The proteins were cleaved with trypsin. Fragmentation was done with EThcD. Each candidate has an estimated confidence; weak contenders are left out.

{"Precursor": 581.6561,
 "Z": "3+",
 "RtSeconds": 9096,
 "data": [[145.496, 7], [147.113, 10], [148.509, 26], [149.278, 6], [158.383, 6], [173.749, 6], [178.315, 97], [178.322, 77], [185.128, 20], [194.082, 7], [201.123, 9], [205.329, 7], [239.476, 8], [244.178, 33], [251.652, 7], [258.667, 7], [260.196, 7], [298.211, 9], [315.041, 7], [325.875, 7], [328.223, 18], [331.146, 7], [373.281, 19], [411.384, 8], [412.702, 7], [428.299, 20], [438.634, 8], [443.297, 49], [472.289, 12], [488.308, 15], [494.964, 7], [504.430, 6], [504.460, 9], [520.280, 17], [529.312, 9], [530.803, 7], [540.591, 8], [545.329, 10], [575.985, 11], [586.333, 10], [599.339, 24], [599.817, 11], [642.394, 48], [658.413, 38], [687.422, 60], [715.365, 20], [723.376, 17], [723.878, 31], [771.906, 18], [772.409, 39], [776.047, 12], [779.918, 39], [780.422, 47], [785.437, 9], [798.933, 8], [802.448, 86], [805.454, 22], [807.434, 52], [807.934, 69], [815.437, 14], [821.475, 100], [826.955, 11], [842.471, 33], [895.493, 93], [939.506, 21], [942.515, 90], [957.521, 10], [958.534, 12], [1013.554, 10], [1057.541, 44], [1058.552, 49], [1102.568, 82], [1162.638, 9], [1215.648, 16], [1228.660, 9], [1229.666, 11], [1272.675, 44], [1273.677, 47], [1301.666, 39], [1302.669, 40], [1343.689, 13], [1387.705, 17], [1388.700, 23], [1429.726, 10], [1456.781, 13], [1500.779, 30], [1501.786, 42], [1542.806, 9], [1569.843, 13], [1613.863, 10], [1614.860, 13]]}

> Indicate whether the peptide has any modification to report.
No, none.

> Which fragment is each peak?
y(1) 147.11 | y(2) 260.20 | y(3) 373.28 | y(4) 488.31 | y(5) 545.33 | y(6) 658.41 | y(7) 821.48 | y(8) 958.53 | y(12)²⁺ 723.38 | y(13)²⁺ 779.92 | y(13)³⁺ 520.28 | y(14)²⁺ 815.44 | z(2) 244.18 | z(4) 472.29 | z(5) 529.31 | z(6) 642.39 | z(7) 805.45 | z(8) 942.52 | z(9) 1057.54 | z(11) 1301.67 | z(12) 1429.73 | z(12)²⁺ 715.37 | z(13) 1542.81 | z(13)²⁺ 771.91 | b(2) 185.13 | b(3) 298.21 | b(10)²⁺ 599.82 | c(4) 443.30 | c(6) 687.42 | c(7) 802.45 | c(8) 939.51 | c(9) 1102.57 | c(10) 1215.65 | c(11) 1272.68 | c(12) 1387.71 | c(13) 1500.78 | c(14) 1613.86 | c(14)²⁺ 807.43 | z(9)+H 1058.55 | z(11)+H 1302.67 | z(14)+H 1614.86 | parent-NH3³⁺ 575.99 | y(13)²⁺ isotope 780.42 | c(14)²⁺ isotope 807.93 | c(11) isotope 1273.68 | c(12) isotope 1388.70 | c(13) isotope 1501.79

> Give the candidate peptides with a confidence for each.
LALQMIDHYLGDILK
Confidence in the match: confident
Could also be: nothing close